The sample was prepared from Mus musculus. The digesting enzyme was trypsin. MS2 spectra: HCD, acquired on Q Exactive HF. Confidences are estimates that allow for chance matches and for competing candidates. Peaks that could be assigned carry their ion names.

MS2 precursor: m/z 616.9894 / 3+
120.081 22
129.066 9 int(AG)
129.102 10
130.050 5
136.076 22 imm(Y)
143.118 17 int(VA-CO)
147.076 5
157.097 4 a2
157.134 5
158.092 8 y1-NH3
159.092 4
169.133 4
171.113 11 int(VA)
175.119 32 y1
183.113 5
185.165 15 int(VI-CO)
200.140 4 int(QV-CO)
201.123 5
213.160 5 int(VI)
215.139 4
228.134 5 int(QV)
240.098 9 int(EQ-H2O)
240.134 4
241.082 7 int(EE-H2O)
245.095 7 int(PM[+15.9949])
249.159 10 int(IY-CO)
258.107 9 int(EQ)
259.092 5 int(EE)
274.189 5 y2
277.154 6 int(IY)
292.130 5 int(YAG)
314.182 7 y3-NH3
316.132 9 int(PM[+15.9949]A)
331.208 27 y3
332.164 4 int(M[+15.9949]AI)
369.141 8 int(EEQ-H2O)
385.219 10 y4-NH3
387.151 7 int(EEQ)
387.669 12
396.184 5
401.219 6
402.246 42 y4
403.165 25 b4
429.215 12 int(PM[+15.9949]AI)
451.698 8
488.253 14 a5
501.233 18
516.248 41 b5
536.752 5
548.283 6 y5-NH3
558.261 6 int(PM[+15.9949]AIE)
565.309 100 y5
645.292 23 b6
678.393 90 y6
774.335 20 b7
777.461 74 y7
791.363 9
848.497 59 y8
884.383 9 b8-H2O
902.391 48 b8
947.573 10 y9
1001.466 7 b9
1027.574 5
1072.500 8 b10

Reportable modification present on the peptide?
Yes, it bears oxidation on M3.

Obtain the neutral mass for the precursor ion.
The m/z less the proton mass (1.00728), all multiplied by 3, is 1847.946 Da.

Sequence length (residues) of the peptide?
The peptide has 17 residues.

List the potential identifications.
* SPM[+15.9949]AIEEQVAVIYAGVR, 95%

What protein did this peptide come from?
ATP synthase F(1) complex subunit alpha, mitochondrial (Atp5f1a, Q03265), residues 477 to 493.

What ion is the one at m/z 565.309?
The peak at m/z 565.309 is assigned to y5, which represents the last 5 residues (YAGVR), charge 1+.